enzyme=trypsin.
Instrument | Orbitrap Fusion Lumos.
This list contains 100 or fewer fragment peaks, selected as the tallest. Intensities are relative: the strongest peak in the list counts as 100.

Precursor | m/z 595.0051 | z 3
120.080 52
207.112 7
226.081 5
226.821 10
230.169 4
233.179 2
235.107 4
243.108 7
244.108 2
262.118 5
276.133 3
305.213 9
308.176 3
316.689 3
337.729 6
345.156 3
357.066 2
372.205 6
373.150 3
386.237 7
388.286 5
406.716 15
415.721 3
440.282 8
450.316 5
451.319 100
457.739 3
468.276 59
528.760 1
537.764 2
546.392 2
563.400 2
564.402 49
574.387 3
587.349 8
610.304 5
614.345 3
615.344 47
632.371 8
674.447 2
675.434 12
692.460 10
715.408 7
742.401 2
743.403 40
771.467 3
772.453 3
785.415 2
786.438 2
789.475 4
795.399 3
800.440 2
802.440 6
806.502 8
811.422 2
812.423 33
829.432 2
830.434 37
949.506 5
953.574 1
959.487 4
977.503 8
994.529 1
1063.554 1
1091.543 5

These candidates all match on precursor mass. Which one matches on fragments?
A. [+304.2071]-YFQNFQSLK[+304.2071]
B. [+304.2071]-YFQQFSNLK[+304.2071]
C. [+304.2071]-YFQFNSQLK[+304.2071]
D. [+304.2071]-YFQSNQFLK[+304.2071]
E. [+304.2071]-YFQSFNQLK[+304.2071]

Choice E, [+304.2071]-YFQSFNQLK[+304.2071]. Totals of matched b and y ions: 5 for A, 5 for B, 7 for C, 7 for D and 11 for E.

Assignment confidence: 0.99
What each peak is: {"F immonium": 120.080, "internal SF-CO": 207.112, "internal SF": 235.107, "internal NQ": 243.108, "internal FN": 262.118, "internal FQ": 276.133, "tag ion": 305.213, "a(1)": 440.282, "y(1)": 451.319, "b(1)": 468.276, "y(2)-H2O": 546.392, "y(2)": 564.402, "a(2)": 587.349, "b(2)": 615.344, "y(3)-H2O": 674.447, "y(3)-NH3": 675.434, "y(3)": 692.460, "a(3)": 715.408, "b(3)": 743.403, "y(4)-NH3": 789.475, "a(4)": 802.440, "y(4)": 806.502, "b(4)-H2O": 812.423, "b(4)": 830.434, "a(5)": 949.506, "y(5)": 953.574, "b(5)-H2O": 959.487, "b(5)": 977.503, "a(6)": 1063.554, "b(6)": 1091.543}